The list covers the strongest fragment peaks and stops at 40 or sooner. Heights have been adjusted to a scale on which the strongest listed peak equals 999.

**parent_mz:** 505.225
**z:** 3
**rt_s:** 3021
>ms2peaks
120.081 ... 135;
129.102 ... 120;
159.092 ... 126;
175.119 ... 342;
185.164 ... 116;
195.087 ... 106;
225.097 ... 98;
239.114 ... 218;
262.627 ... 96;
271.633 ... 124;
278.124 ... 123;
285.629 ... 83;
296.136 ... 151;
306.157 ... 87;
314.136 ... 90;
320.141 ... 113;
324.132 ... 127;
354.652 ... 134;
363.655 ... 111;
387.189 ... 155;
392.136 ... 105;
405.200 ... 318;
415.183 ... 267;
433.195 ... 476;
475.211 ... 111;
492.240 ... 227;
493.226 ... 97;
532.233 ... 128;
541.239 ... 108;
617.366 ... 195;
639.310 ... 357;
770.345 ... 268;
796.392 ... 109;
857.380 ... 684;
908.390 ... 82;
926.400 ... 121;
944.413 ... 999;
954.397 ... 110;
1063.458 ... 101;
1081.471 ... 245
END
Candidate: HTGHHSSMFWMR (confident, 99%)
Monoisotopic mass: 1512.6503 Da
Bond coverage: 10 of 11
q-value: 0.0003
Species: Homo sapiens
Neutral mass: 1512.653 Da
Cleavage: one end was not made by the enzyme
Stretches of unproven order: H1-T2
Peak identities: immonium F (120.081), immonium W (159.092), y1 (175.119), internal GH (195.087), internal HS (225.097), b2 (239.114), b3-H2O (278.124), b5^2 (285.629), b3 (296.136), y2 (306.157), b6-H2O^2 (320.141), b7-H2O^2 (363.655), a4 (405.200), b4-H2O (415.183), b4 (433.195), y3-NH3 (475.211), y3 (492.240), y8-H2O^2 (532.233), y8^2 (541.239), y4 (639.310), y5 (770.345), y6 (857.380), y7-H2O (926.400), y7 (944.413), y8-H2O (1063.458), y8 (1081.471)

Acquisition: Origin (species): Homo sapiens. Experimental condition: strain: HEK293T; material: cells; genotype: 3x-FLAG-viperin overexpression; treatment: anti-FLAG pull-down; extract: anti-FLAG immunoprecipitation. The protease here was trypsin. Tandem mass spectra were obtained on Orbitrap Fusion by means of HCD fragmentation.